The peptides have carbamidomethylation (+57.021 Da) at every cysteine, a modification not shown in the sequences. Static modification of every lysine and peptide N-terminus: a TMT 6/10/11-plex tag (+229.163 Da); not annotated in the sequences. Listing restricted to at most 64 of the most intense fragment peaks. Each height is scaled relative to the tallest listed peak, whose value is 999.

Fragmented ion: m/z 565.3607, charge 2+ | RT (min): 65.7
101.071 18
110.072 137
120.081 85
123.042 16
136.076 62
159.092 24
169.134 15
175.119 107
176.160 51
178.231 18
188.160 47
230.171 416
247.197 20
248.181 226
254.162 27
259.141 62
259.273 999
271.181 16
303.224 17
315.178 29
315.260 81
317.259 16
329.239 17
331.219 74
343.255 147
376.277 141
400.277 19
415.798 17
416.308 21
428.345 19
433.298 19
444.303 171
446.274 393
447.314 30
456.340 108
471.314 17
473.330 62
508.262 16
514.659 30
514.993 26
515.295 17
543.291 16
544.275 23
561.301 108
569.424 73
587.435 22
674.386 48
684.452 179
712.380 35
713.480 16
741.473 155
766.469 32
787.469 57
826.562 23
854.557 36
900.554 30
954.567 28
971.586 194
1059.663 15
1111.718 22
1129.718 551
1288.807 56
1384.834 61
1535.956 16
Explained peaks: 175.119 y1+ | 230.171 tag ion | 259.141 y2-NH3+ | 315.260 a1+ | 343.255 b1+ | 428.345 a2+ | 446.274 y4+ | 456.340 b2+ | 543.291 y5-H2O+ | 544.275 y5-NH3+ | 561.301 y5+ | 569.424 b3+ | 674.386 y6+ | 684.452 b4+ | 713.480 a5+ | 741.473 b5+ | 787.469 y7+ | 826.562 a6+ | 854.557 b6+ | 1129.718 parent+
Match: LILN(+0.98)GITR (0.99)
PTMs: deamidation on N4
Chemical formula: C48[13C]4H93N12[15N]O14
Calculated monoisotopic mass: 1128.7069 Da
Matched intensity: 46%
Species: Bacillus subtilis
Observed mass: 1128.707 Da

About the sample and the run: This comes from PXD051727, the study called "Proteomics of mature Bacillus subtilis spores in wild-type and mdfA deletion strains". Sampled organism(s): Bacillus subtilis PY79. Sample details: strain: PY79; material: mature spores; extract: high pH reversed-phase peptide fraction; fraction: 6. Digestion of the proteins employed trypsin. The instrument was Orbitrap Fusion.